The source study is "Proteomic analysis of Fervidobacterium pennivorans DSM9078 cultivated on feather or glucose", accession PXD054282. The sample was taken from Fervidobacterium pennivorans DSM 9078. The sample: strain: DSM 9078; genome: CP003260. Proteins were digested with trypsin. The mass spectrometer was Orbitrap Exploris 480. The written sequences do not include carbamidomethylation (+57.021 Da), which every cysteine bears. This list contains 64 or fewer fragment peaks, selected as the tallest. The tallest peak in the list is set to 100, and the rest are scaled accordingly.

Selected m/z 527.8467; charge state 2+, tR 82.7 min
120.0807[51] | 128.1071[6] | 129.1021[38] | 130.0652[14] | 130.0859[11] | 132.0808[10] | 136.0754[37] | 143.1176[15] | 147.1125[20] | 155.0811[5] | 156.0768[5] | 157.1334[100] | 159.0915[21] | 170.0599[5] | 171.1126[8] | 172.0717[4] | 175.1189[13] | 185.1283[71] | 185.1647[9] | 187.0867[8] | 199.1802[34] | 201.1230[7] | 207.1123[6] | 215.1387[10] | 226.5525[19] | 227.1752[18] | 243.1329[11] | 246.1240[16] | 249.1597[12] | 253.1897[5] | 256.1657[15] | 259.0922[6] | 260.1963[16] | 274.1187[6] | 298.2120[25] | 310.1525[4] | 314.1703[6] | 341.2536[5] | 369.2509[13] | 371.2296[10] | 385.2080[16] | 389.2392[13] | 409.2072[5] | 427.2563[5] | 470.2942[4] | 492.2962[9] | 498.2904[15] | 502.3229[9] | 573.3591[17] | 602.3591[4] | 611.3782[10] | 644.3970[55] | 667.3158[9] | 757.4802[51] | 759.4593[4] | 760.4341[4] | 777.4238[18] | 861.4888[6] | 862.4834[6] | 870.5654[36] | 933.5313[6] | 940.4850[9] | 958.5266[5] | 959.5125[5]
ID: AIILAAIELK
Certainty: 99%
Modifications: none
Precursor error: -0.9 ppm
Share of listed intensity explained: 59%
Bonds covered: 8 of 9
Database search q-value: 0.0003
Precursor neutral mass: 1053.679 Da
Explained peaks: {"a2": 157.13, "b2": 185.13, "y6": 644.40, "y7": 757.48, "y1-H2O": 129.10, "y8": 870.57, "internal II-CO": 199.18, "b3": 298.21, "y1": 147.11, "internal II": 227.18, "y5": 573.36, "internal AAIE": 385.21, "y2": 260.20, "internal LAA": 256.17, "y3": 389.24, "internal ILAA": 369.25, "internal IE": 243.13, "y1-NH3": 130.09, "y3-H2O": 371.23, "internal IE-CO": 215.14, "y4": 502.32, "internal AIE": 314.17, "internal AIEL": 427.26}